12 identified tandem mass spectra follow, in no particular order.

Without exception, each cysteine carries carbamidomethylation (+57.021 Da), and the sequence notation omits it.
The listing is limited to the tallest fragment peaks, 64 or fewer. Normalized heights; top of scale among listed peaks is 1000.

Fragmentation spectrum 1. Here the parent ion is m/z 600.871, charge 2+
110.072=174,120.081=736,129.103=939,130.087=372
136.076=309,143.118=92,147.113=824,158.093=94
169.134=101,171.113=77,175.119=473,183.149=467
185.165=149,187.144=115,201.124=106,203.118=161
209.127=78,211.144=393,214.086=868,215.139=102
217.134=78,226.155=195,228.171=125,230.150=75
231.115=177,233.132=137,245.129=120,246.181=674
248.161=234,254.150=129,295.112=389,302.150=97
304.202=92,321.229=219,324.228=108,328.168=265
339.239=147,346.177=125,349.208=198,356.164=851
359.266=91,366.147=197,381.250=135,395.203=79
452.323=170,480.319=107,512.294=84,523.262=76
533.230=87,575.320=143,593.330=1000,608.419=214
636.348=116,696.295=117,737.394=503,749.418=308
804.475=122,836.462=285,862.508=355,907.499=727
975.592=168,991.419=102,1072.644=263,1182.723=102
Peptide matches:
1. KPLLGVPFTTK (very high, 99%)
Mods: none
Molecular formula: C58H97N13O14
Calculated monoisotopic mass: 1199.7278 Da
Matched intensity: 45%
Source protein: Fatty-acid amide hydrolase 2-like (LOC118272043, A0A9R0ELP3)
Location: 116-126
Marked peaks: 120.08 F immonium; 129.10 y1-H2O+; 130.09 y1-NH3+; 147.11 y1+; 209.13 b2-NH3+; 226.16 b2+; 230.15 y2-H2O+; 248.16 y2+; 254.15 internal-GVP; 321.23 b3-H2O+; 324.23 internal-PLL; 328.17 internal-PFT-H2O; 339.24 b3+; 346.18 internal-PFT; 349.21 y3+; 381.25 internal-PLLG; 452.32 b4+; 480.32 internal-PLLGV; 575.32 y5-H2O+; 593.33 y5+; 608.42 b6+; 749.42 y7+; 862.51 y8+; 975.59 y9+; 1072.64 y10+

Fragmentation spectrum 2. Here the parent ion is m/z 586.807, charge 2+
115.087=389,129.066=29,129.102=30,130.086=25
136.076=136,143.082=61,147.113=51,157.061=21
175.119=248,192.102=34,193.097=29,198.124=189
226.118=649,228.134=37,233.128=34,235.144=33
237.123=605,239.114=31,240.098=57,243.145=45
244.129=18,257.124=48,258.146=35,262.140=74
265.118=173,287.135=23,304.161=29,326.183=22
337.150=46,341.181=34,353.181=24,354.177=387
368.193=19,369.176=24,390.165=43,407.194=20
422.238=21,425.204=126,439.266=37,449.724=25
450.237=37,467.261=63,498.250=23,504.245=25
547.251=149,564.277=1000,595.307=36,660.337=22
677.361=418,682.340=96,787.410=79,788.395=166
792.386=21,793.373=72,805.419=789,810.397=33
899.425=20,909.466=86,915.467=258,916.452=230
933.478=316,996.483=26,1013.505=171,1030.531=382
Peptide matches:
1. AAPQQLPYER (very high, 99%)
Mods: none
Molecular formula: C52H81N15O16
Calculated monoisotopic mass: 1171.5986 Da
Matched intensity: 74%
Source protein: RNA-binding protein 4.1 isoform X1 (LOC118275408, A0A2H1V535)
Location: 226-235
Marked peaks: 115.09 a2+; 136.08 Y immonium; 143.08 b2+; 175.12 y1+; 198.12 internal-PQ-CO; 226.12 internal-PQ; 257.12 internal-QQ; 287.14 y2-NH3+; 304.16 y2+; 354.18 internal-PQQ; 368.19 b4+; 390.17 internal-PYE; 467.26 internal-PQQL; 547.25 y4-NH3+; 564.28 y4+; 660.34 y5-NH3+; 677.36 y5+; 787.41 y6-H2O+; 788.40 y6-NH3+; 805.42 y6+; 915.47 y7-H2O+; 916.45 y7-NH3+; 933.48 y7+; 1013.51 y8-NH3+; 1030.53 y8+

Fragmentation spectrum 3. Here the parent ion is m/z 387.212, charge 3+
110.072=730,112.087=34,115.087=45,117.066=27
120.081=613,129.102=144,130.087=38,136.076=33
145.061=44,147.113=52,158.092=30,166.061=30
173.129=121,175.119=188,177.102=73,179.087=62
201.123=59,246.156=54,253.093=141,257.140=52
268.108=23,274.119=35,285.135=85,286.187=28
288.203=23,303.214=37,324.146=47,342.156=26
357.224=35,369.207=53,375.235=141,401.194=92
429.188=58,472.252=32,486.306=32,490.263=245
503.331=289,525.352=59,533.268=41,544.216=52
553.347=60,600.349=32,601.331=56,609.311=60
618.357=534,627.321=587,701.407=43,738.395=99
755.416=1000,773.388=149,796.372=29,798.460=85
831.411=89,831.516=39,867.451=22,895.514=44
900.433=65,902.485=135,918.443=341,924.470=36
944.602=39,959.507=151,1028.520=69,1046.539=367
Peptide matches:
1. ISGFHDSIRK (very high, 99%)
Mods: none
Molecular formula: C51H82N16O15
Calculated monoisotopic mass: 1158.6146 Da
Matched intensity: 64%
Marked peaks: 110.07 H immonium; 112.09 R-NH3 immonium; 117.07 internal-SG-CO; 120.08 F immonium; 129.10 y1-H2O+; 130.09 y1-NH3+; 145.06 internal-SG; 147.11 y1+; 173.13 a2+; 201.12 b2+; 253.09 internal-HD; 257.14 internal-FH-CO; 285.14 internal-FH; 286.19 y2-NH3+; 303.21 y2+; 342.16 internal-GFH; 357.22 internal-SIR; 369.21 y6-H2O++; 429.19 internal-SGFH; 472.25 internal-DSIR; 486.31 y4-NH3+; 503.33 y4+; 600.35 y5-H2O+; 601.33 y5-NH3+; 618.36 y5+; 738.40 y6-NH3+; 755.42 y6+; 902.49 y7+; 959.51 y8+; 1028.52 y9-H2O+; 1046.54 y9+

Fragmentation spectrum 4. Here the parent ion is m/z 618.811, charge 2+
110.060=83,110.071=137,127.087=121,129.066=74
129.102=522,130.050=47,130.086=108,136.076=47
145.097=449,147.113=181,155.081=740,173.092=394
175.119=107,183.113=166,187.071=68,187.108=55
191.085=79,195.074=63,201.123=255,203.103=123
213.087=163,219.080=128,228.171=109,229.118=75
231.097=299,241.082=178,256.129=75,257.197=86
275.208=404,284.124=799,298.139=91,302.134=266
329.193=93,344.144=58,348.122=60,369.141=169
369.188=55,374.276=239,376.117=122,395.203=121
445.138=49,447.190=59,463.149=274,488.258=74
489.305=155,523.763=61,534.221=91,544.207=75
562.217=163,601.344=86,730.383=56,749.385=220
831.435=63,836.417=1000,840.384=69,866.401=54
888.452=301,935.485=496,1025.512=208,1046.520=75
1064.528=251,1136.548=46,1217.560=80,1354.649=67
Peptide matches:
1. ATEVSMEDVKK (very high, 99%)
Mods: none
Molecular formula: C51H89N13O20S
Calculated monoisotopic mass: 1235.6068 Da
Matched intensity: 72%
Marked peaks: 129.10 y1-H2O+; 130.09 y1-NH3+; 145.10 a2+; 147.11 y1+; 155.08 b2-H2O+; 173.09 b2+; 187.11 internal-VS; 191.09 internal-SM-CO; 201.12 internal-EV-CO; 203.10 internal-TE-CO; 213.09 internal-TE-H2O; 219.08 internal-SM; 228.17 internal-VK; 229.12 internal-EV; 231.10 internal-TE; 257.20 y2-H2O+; 275.21 y2+; 284.12 b3-H2O+; 302.13 b3+; 344.14 internal-EDV; 348.12 internal-SME; 374.28 y3+; 376.12 internal-MED; 447.19 internal-EVSM; 463.15 internal-SMED; 489.31 y4+; 523.76 y9-H2O++; 749.39 y6+; 836.42 y7+; 935.49 y8+; 1046.52 y9-H2O+; 1064.53 y9+

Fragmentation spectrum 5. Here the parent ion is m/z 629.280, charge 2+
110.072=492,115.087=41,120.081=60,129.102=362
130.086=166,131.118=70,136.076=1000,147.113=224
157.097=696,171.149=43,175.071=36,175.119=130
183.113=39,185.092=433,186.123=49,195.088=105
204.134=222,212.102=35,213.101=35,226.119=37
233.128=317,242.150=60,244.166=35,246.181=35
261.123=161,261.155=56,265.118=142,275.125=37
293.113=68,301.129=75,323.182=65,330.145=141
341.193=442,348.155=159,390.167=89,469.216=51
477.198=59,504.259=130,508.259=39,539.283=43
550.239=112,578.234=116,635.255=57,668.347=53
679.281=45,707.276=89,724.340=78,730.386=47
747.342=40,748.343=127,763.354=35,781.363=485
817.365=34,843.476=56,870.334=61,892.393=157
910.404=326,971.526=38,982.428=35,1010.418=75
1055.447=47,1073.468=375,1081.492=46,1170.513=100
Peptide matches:
1. SPYEGGYYHGK (very high, 99%)
Mods: none
Molecular formula: C58H76N14O18
Calculated monoisotopic mass: 1256.5462 Da
Matched intensity: 78%
Marked peaks: 110.07 H immonium; 129.10 y1-H2O+; 130.09 y1-NH3+; 136.08 Y immonium; 147.11 y1+; 157.10 a2+; 185.09 b2+; 186.12 y2-H2O+; 195.09 internal-HG; 204.13 y2+; 233.13 internal-PY-CO; 261.12 internal-PY; 265.12 internal-YE-CO; 293.11 internal-YE; 301.13 internal-YH; 323.18 y3-H2O+; 330.15 b3-H2O+; 341.19 y3+; 348.16 b3+; 390.17 internal-PYE; 477.20 b4+; 504.26 y4+; 724.34 y6+; 781.36 y7+; 892.39 y8-H2O+; 910.40 y8+; 1073.47 y9+; 1170.51 y10+

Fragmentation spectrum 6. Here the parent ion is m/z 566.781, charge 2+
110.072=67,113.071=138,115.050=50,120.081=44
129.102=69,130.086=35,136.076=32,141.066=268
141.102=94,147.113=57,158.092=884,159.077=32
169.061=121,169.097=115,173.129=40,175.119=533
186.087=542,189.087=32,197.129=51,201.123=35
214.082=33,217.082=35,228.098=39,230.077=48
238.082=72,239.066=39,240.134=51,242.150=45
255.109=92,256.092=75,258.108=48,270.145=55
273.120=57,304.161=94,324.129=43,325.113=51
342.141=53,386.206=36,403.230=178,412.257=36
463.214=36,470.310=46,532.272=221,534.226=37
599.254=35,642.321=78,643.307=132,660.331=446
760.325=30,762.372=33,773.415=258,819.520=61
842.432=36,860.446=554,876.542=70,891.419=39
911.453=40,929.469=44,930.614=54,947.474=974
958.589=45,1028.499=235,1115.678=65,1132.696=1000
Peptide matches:
1. NASSLQEVER (very high, 99%)
Mods: none
Molecular formula: C45H77N15O19
Calculated monoisotopic mass: 1131.5520 Da
Matched intensity: 65%
Marked peaks: 141.07 internal-AS-H2O; 158.09 a2+; 159.08 internal-AS; 169.06 b2-NH3+; 173.13 internal-SL-CO; 175.12 y1+; 186.09 b2+; 201.12 internal-SL; 242.15 internal-LQ; 255.11 b3-H2O+; 256.09 b3-NH3+; 258.11 internal-QE; 273.12 b3+; 304.16 y2+; 342.14 b4-H2O+; 386.21 y3-NH3+; 403.23 y3+; 532.27 y4+; 642.32 y5-H2O+; 643.31 y5-NH3+; 660.33 y5+; 773.42 y6+; 842.43 y7-H2O+; 860.45 y7+; 929.47 y8-H2O+; 947.47 y8+

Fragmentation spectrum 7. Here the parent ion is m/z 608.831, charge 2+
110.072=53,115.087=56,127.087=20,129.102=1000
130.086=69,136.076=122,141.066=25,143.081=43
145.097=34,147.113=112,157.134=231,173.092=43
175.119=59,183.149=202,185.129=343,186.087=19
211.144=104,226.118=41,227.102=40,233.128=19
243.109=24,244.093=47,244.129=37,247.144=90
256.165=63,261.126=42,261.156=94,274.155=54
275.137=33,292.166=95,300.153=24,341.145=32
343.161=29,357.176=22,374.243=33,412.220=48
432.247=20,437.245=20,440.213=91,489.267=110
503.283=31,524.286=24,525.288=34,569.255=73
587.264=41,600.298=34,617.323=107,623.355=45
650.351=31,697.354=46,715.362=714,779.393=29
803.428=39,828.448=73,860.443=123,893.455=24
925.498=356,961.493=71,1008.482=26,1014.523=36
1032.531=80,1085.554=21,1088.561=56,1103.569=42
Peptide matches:
1. IAATGSVNEINK (very high, 99%)
Mods: none
Molecular formula: C51H89N15O19
Calculated monoisotopic mass: 1215.6459 Da
Matched intensity: 46%
Marked peaks: 129.10 y1-H2O+; 130.09 y1-NH3+; 147.11 y1+; 157.13 a2+; 185.13 b2+; 244.13 y2-NH3+; 256.17 b3+; 261.16 y2+; 343.16 internal-VNE; 357.18 internal-NEI; 374.24 y3+; 503.28 y4+; 600.30 y5-NH3+; 617.32 y5+; 697.35 b8-NH3+; 803.43 y7+; 860.44 y8+; 961.49 y9+; 1014.52 y10-H2O+; 1032.53 y10+; 1085.55 y11-H2O+; 1103.57 y11+

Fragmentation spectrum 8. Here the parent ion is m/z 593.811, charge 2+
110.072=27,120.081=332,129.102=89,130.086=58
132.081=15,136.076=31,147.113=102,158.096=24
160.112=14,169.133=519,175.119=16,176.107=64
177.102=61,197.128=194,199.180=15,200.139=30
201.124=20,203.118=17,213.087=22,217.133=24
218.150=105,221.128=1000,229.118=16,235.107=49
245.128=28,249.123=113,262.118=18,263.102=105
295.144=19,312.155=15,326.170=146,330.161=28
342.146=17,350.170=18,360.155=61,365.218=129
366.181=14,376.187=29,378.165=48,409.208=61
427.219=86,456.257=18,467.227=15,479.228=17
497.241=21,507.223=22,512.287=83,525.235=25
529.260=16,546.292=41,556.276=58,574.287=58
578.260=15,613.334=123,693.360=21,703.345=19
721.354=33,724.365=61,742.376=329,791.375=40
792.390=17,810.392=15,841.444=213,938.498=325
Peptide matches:
1. TFPVETFFAK (very high, 99%)
Mods: none
Molecular formula: C59H83N11O15
Calculated monoisotopic mass: 1185.6070 Da
Matched intensity: 84%
Marked peaks: 120.08 F immonium; 129.10 y1-H2O+; 130.09 y1-NH3+; 147.11 y1+; 169.13 internal-PV-CO; 197.13 internal-PV; 200.14 y2-H2O+; 201.12 y2-NH3+; 217.13 internal-FP-CO; 218.15 y2+; 221.13 a2+; 229.12 internal-VE; 245.13 internal-FP; 249.12 b2+; 295.14 internal-FF; 326.17 internal-PVE; 360.16 internal-ETF-H2O; 365.22 y3+; 366.18 internal-FFA; 378.17 internal-ETF; 427.22 internal-PVET; 467.23 internal-TFFA; 512.29 y4+; 525.24 internal-ETFF; 546.29 a5+; 556.28 b5-H2O+; 574.29 b5+; 613.33 y5+; 721.35 internal-PVETFF; 724.37 y6-H2O+; 742.38 y6+; 841.44 y7+; 938.50 y8+

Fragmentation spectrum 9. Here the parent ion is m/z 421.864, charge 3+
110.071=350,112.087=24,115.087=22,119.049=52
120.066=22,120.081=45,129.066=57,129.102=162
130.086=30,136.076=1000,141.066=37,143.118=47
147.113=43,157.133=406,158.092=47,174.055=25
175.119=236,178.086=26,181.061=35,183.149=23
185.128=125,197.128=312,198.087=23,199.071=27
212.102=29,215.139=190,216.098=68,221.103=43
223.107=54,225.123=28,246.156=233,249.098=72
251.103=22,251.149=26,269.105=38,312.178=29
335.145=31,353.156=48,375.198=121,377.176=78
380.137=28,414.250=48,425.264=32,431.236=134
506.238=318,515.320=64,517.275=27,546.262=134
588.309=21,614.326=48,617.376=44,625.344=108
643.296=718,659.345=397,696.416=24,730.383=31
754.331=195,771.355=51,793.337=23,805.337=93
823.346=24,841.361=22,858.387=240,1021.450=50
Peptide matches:
1. ELYSQHMEAR (very high, 99%)
Mods: none
Molecular formula: C53H82N16O18S
Calculated monoisotopic mass: 1262.5714 Da
Matched intensity: 58%
Source protein: SFRICE_034790 (SFRICE_034790, A0A2H1WPE9)
Location: 77-86
Marked peaks: 110.07 H immonium; 112.09 R-NH3 immonium; 136.08 Y immonium; 158.09 y1-NH3+; 175.12 y1+; 198.09 internal-SQ-H2O; 215.14 a2+; 216.10 internal-SQ; 223.11 internal-YS-CO; 225.12 b2-H2O+; 246.16 y2+; 251.10 internal-YS; 269.11 internal-HM; 335.15 internal-SQH-H2O; 353.16 internal-SQH; 375.20 y3+; 377.18 y6-H2O++; 506.24 y4+; 643.30 y5+; 754.33 y6-NH3+; 771.36 y6+; 841.36 y7-NH3+; 858.39 y7+; 1021.45 y8+

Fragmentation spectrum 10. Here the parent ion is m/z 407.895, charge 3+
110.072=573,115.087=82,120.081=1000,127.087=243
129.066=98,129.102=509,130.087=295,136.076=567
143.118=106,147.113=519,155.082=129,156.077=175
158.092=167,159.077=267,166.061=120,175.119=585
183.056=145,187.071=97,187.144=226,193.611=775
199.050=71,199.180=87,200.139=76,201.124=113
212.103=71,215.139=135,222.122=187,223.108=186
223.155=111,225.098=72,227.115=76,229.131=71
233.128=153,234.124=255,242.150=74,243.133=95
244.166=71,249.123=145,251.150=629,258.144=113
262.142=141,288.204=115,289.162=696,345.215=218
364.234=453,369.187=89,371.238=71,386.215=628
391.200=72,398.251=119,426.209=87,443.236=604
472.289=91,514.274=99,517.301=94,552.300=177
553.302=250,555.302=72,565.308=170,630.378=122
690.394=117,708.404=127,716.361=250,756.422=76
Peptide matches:
1. LHLLSSGAGPGGR (very high, 99%)
Mods: none
Molecular formula: C52H88N18O16
Calculated monoisotopic mass: 1220.6626 Da
Matched intensity: 46%
Marked peaks: 110.07 H immonium; 127.09 internal-GP-CO; 129.07 internal-GA; 155.08 internal-GP; 158.09 y1-NH3+; 175.12 y1+; 193.61 y4++; 201.12 internal-LS; 212.10 internal-GPG; 222.12 y5++; 223.16 a2+; 251.15 b2+; 289.16 y3+; 364.23 b3+; 369.19 y4-NH3+; 386.22 y4+; 426.21 y5-NH3+; 443.24 y5+; 514.27 y6+; 690.39 b7-H2O+; 708.40 b7+

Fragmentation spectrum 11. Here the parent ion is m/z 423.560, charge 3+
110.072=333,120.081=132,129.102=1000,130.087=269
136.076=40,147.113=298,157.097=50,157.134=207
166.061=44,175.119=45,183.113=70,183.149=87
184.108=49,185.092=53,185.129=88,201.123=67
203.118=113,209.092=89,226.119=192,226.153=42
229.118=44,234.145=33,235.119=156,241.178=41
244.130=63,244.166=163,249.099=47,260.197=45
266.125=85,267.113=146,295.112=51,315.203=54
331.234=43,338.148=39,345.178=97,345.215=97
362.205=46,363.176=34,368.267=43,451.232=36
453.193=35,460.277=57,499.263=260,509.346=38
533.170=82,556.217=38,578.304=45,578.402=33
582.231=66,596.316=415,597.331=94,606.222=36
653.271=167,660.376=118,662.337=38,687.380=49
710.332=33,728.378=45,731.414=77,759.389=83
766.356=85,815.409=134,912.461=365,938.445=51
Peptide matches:
1. LDKPSMHEAIK (very high, 99%)
Mods: none
Molecular formula: C55H93N15O17S
Calculated monoisotopic mass: 1267.6595 Da
Matched intensity: 45%
Marked peaks: 110.07 H immonium; 129.10 y1-H2O+; 130.09 y1-NH3+; 147.11 y1+; 201.12 a2+; 229.12 b2+; 260.20 y2+; 331.23 y3+; 338.15 internal-HEA; 451.23 internal-HEAI; 453.19 internal-PSMH; 460.28 y4+; 582.23 internal-PSMHE; 597.33 y5+; 653.27 internal-PSMHEA; 728.38 y6+; 815.41 y7+; 912.46 y8+; 938.45 b8+

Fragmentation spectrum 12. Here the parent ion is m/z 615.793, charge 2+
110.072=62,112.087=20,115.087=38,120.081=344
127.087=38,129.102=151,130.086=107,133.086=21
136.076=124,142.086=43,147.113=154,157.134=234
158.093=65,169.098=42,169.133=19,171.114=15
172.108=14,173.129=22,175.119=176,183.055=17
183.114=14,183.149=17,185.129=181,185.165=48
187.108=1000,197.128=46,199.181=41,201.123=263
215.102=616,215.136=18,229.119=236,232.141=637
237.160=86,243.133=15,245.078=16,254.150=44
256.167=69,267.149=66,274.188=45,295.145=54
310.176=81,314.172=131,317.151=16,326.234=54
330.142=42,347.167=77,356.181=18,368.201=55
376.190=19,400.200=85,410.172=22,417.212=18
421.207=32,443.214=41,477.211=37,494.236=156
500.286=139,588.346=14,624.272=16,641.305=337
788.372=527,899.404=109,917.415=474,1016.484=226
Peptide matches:
1. DVVEFFFDGR (very high, 99%)
Mods: none
Molecular formula: C58H79N13O17
Calculated monoisotopic mass: 1229.5717 Da
Matched intensity: 72%
Marked peaks: 112.09 R-NH3 immonium; 120.08 F immonium; 158.09 y1-NH3+; 175.12 y1+; 187.11 a2+; 201.12 internal-VE-CO; 215.10 b2+; 229.12 internal-VE; 232.14 y2+; 267.15 internal-FF-CO; 295.15 internal-FF; 314.17 b3+; 330.14 y3-NH3+; 347.17 y3+; 376.19 internal-VEF; 410.17 internal-FFD; 443.21 b4+; 477.21 y4-NH3+; 494.24 y4+; 624.27 y5-NH3+; 641.31 y5+; 788.37 y6+; 899.40 y7-H2O+; 917.42 y7+; 1016.48 y8+

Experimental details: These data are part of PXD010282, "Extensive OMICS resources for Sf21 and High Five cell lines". The study's record names Spodoptera frugiperda and Trichoplusia ni. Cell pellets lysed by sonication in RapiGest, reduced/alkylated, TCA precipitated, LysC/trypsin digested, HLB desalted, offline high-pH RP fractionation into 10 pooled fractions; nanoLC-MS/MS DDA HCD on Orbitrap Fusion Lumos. Proteins were subjected to digestion with trypsin. Processing: isotope clusters collapsed and converted to charge 1; other peaks left as measured.